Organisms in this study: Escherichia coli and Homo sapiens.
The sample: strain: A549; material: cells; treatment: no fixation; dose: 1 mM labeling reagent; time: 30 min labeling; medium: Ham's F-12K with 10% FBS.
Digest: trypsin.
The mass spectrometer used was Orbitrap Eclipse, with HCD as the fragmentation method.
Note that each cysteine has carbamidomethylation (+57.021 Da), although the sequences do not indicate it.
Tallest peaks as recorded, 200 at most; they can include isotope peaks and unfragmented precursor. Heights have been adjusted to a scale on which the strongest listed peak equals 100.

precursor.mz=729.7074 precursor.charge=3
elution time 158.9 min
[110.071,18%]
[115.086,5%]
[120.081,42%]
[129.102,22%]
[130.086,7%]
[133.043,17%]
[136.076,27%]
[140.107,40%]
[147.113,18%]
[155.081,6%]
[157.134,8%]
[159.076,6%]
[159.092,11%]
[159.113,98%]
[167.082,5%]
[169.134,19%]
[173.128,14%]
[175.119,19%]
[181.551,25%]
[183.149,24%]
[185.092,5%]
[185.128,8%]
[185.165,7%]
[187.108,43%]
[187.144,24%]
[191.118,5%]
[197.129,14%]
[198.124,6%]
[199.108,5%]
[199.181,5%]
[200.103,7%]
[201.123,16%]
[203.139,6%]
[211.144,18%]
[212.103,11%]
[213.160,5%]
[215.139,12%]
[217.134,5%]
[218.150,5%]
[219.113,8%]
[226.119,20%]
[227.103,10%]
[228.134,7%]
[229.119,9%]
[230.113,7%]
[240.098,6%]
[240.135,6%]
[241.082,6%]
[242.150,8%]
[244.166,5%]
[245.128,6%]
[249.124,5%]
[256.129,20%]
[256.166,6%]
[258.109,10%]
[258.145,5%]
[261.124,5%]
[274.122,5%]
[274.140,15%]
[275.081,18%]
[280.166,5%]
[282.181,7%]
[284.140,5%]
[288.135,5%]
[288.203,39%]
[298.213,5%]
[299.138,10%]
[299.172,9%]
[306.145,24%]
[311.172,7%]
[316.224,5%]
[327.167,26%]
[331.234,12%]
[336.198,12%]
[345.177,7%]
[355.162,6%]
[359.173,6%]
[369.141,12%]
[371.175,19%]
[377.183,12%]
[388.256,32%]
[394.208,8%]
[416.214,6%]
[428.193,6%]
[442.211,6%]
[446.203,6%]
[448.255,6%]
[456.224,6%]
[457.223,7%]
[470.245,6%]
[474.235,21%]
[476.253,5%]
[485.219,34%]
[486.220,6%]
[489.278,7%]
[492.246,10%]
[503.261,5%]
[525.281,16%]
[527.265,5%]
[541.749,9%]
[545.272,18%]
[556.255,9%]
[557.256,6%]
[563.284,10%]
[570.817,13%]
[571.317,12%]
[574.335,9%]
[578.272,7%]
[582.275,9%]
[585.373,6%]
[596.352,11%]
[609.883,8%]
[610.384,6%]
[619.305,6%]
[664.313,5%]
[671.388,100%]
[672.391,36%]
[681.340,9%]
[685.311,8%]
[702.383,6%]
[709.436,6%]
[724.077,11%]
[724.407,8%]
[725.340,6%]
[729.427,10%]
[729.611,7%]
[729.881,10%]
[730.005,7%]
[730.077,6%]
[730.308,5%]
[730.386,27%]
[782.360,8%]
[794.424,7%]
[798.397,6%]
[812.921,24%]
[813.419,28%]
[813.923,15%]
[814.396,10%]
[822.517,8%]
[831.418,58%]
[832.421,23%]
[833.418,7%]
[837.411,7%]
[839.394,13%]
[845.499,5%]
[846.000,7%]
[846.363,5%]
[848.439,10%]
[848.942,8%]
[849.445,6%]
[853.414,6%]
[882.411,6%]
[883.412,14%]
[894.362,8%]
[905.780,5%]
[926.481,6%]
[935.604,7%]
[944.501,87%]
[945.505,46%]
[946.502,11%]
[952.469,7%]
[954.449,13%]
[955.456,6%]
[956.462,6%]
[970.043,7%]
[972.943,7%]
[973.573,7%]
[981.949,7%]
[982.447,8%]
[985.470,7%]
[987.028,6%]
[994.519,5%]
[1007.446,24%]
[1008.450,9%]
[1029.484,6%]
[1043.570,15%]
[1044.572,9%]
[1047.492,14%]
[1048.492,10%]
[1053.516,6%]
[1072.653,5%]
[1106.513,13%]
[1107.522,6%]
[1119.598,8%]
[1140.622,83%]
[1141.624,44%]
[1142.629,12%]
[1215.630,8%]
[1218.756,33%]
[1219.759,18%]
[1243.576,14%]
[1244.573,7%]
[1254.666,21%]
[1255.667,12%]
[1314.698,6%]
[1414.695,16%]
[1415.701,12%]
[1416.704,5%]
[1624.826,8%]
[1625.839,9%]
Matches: {"SVSAFAPICNPVLCPWGK[+56.0262]K": "very likely, 90%"}
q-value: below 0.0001
Observed mass: 2186.100 Da
Interpreted peaks: 147.11: y1; 331.23: y2; 388.26: y3; 574.34: y4; 671.39: y5; 336.20: y5++; 831.42: y6; 416.21: y6++; 944.50: y7; 1043.57: y8; 1140.62: y9; 570.82: y9++; 1254.67: y10; 1414.70: y11; 1624.83: y13; 812.92: y13++; 848.44: y14++; 187.11: b2; 274.14: b3; 345.18: b4; 492.25: b5; 563.28: b6; 1047.49: b10; 129.10: y1-H2O; 130.09: y1-NH3; 814.40: y6-NH3; 256.13: b3-H2O; 327.17: b4-H2O; 474.24: b5-H2O; 545.27: b6-H2O; 1029.48: b10-H2O; 159.11: a2; 159.08: internal-SA; 169.13: internal-PV-CO; 183.15: internal-PI-CO; 185.17: internal-VL-CO; 191.12: internal-AF-CO; 197.13: internal-PV; 211.14: internal-PI; 212.10: internal-NP; 213.16: internal-VL; 219.11: internal-AF; 240.14: internal-VSA-H2O; 242.15: internal-GK[+56.0262]; 258.15: internal-VSA; 274.12: internal-IC; 275.08: internal-CN; 282.18: internal-API; 284.14: internal-PW; 288.14: internal-SAF-H2O; 306.15: internal-SAF; 311.17: internal-NPV; 371.18: internal-PIC; 377.18: internal-SAFA; 442.21: internal-APIC; 470.25: internal-PVLC; 485.22: internal-PICN; 525.28: internal-PWGK[+56.0262]; 557.26: internal-LCPW; 681.34: internal-PICNPV; 120.08: imm. F; 133.04: imm. C(cam); 159.09: imm. W; 486.22: internal-PICN isotope; 571.32: y9++ isotope; 672.39: y5 isotope; 813.42: y13++ isotope; 813.92: y13++ 2nd isotope; 832.42: y6 isotope; 833.42: y6 2nd isotope; 848.94: y14++ isotope; 849.45: y14++ 2nd isotope; 945.51: y7 isotope; 946.50: y7 2nd isotope; 1044.57: y8 isotope; 1048.49: b10 isotope; 1141.62: y9 isotope; 1142.63: y9 2nd isotope; 1255.67: y10 isotope; 1415.70: y11 isotope; 1416.70: y11 2nd isotope; 1625.84: y13 isotope